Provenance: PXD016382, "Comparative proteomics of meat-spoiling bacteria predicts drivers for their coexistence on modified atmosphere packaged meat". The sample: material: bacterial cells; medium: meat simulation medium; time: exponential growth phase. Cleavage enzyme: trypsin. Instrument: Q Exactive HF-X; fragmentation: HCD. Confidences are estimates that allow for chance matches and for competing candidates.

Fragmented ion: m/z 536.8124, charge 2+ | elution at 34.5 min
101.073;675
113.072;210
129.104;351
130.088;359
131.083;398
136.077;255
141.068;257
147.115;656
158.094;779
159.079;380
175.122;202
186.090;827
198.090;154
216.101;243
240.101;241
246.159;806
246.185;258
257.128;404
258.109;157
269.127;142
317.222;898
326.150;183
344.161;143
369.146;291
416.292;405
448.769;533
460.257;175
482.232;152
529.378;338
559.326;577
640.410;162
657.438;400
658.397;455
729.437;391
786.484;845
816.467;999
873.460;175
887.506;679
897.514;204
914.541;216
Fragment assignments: [(101.073, "immonium Q"), (129.104, "y1-H2O"), (130.088, "y1-NH3"), (131.083, "a2"), (141.068, "b2-H2O"), (147.115, "y1"), (159.079, "b2"), (198.090, "SQ-H2O internal"), (216.101, "SQ internal"), (246.185, "y2"), (269.127, "b3-H2O"), (317.222, "y3"), (416.292, "y4"), (448.769, "y8-H2O++"), (529.378, "y5"), (640.410, "y6-NH3"), (657.438, "y6"), (786.484, "y7"), (897.514, "y8-NH3"), (914.541, "y8")]
Leading candidate: ASQEQLVAVK
Confidence: 99%
Precursor mass error: +16.6 ppm
Share of listed intensity explained: 49%
Bonds covered: 8 of 9
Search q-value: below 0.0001
Order not shown by the fragments: A1-S2
Likely co-fragmented peptide: NAASAVVVDAR (2+, m/z 536.80): y1 175.122, b2 186.090, y2 246.159, b3 257.128, b4 344.161, y4 460.257, y5 559.326, y6 658.397, y7 729.437, y8 816.467, y9 887.506